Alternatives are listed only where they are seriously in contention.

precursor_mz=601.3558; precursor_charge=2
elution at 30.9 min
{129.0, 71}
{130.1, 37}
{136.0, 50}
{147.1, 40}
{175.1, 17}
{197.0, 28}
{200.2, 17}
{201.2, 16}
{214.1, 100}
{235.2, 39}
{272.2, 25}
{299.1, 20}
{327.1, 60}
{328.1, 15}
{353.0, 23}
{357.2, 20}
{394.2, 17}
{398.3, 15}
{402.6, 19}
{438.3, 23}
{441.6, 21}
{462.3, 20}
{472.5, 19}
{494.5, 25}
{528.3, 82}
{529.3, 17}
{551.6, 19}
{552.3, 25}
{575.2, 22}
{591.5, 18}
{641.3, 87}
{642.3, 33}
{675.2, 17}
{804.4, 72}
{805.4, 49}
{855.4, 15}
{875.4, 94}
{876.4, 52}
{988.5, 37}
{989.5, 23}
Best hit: VNLAYLGAKPR
Estimated probability: 0.99
Mods: none | Chemical formula: C55H92N16O14 | Theoretical neutral mass: 1200.6979 Da | Precursor mass error: -0.7 ppm | Explained intensity: 61% | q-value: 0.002 | Cleavage: one end was not made by the enzyme | Stretches of unproven order: G7-K9
Interpreted peaks:
136.0	imm. Y
175.1	y1
197.0	b2-NH3
214.1	b2
272.2	y2
299.1	a3
327.1	b3
398.3	b4
438.3	y8 2+
528.3	y5
529.3	y5 isotope
552.3	y10 2+
641.3	y6
642.3	y6 isotope
804.4	y7
875.4	y8
876.4	y8 isotope
988.5	y9
989.5	y9 isotope

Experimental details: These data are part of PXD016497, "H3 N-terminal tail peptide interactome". The biological material was derived from Xenopus laevis. Experimental condition: material: egg extract; extract: biotinylated H3.3 N-terminal tail peptide pull-down, streptavidin beads. Digest: trypsin. Instrument: Orbitrap Fusion; fragmentation: HCD. Fragment masses are of low resolution, good to about 0.5 m/z.